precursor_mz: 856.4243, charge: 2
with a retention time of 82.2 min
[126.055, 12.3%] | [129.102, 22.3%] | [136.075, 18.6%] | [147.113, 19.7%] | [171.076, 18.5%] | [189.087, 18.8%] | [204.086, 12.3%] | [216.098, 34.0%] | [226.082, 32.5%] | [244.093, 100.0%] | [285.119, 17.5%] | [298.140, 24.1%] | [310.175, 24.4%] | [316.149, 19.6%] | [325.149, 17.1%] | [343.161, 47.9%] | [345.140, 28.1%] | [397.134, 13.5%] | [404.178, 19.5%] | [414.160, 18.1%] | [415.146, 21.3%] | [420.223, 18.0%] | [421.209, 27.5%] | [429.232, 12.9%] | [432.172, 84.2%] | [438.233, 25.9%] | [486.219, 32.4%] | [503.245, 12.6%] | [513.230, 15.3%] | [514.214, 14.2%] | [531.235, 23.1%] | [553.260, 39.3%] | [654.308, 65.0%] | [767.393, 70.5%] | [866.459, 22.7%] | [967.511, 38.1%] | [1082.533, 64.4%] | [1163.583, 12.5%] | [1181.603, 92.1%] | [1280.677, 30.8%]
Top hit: STNEVVDTVLTDQYK
Chance of being right: 0.99
Chemical formula: C73H118N18O29
Monoisotopic mass: 1710.8312 Da
Matched intensity: 94%
Bonds covered: 12 of 14
Peak assignments: [(129.102, "y1-H2O"), (136.075, "immonium Y"), (147.113, "y1"), (171.076, "b2-H2O"), (189.087, "b2"), (216.098, "internal TN"), (226.082, "internal NE-H2O"), (244.093, "internal NE"), (285.119, "b3-H2O"), (298.140, "internal VDT-H2O"), (310.175, "y2"), (316.149, "internal VDT"), (325.149, "internal NEV-H2O"), (343.161, "internal NEV"), (345.140, "internal TNE"), (404.178, "a4"), (414.160, "b4-H2O"), (415.146, "b4-NH3"), (420.223, "y3-H2O"), (421.209, "y3-NH3"), (429.232, "internal DTVL"), (432.172, "b4"), (438.233, "y3"), (503.245, "a5"), (513.230, "b5-H2O"), (514.214, "b5-NH3"), (531.235, "b5"), (553.260, "y4"), (654.308, "y5"), (767.393, "y6"), (866.459, "y7"), (967.511, "y8"), (1082.533, "y9"), (1163.583, "y10-H2O"), (1181.603, "y10"), (1280.677, "y11")]

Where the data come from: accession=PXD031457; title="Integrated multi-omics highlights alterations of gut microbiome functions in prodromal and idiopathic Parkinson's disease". Protease for the digest: trypsin. MS used: Q Exactive HF.